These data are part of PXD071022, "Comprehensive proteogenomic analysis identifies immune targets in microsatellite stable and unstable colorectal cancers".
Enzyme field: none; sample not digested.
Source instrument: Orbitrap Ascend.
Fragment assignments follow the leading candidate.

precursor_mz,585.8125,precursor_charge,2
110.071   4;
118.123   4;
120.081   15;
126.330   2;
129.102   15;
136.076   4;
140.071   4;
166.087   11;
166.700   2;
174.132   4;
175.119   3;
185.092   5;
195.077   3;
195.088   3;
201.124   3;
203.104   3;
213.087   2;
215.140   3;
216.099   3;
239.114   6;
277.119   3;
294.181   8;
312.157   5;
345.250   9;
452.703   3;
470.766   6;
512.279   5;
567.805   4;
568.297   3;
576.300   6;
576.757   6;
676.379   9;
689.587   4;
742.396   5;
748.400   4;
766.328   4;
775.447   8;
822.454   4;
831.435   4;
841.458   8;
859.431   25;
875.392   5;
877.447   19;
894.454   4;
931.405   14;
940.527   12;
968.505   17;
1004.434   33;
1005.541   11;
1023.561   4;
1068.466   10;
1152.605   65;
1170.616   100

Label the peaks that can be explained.
imm F 120.081, imm Y 136.076, y1 166.087, a2 203.104, b2-H2O 213.087, y2 294.181, b3-H2O 312.157, y7++ 470.766, y5 742.396, b6 748.400, y6 841.458, b7-H2O 859.431, b7 877.447, y7 940.527, b8 1005.541, y8-H2O 1023.561, p 1170.616

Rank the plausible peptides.
ETVVRYEKF
P(correct): 99%

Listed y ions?
y1, y2, y5, y6 and y7.

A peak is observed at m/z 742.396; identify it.
m/z 742.396 = y5; the last 5 residues (RYEKF), charge 1+.

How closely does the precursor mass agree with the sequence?
From the calculated m/z, 585.8113, an error of +2.0 ppm follows.